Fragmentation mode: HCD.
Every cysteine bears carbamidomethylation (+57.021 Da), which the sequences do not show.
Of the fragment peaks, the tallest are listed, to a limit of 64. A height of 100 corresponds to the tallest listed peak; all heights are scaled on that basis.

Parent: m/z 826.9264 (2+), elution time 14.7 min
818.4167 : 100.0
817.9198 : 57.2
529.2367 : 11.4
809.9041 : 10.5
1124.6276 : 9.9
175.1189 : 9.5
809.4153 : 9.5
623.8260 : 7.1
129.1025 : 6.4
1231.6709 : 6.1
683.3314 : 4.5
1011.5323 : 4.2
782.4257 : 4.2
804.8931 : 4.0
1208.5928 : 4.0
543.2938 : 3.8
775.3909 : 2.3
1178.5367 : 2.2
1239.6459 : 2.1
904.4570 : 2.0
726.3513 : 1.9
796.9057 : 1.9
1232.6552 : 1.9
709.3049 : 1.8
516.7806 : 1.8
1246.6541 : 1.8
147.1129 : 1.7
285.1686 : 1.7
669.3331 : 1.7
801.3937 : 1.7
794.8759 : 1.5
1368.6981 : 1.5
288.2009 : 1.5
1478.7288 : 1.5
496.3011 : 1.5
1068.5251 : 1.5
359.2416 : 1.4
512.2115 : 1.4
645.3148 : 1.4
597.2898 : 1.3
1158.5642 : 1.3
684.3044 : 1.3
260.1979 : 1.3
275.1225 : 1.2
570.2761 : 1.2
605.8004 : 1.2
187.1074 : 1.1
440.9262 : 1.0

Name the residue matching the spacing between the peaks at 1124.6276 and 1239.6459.
The separation is 115.0183, consistent with aspartate (D) at residue mass 115.0269.

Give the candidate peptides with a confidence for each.
- QREDITQSAQHALR	0.99

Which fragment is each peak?
y1 = 175.1189, b2 = 285.1686, y2 = 288.2009, y3 = 359.2416, y4 = 496.3011, b4-NH3 = 512.2115, b4 = 529.2367, b10-H2O++ = 570.2761, b12++ = 683.3314, b6-NH3 = 726.3513, y7 = 782.4257, p-H2O++ = 817.9198, p-NH3++ = 818.4167, y9 = 1011.5323, y10 = 1124.6276, y11 = 1239.6459, y12 = 1368.6981, b13 = 1478.7288

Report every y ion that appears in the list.
y1, y2, y3, y4, y7, y9, y10, y11 and y12.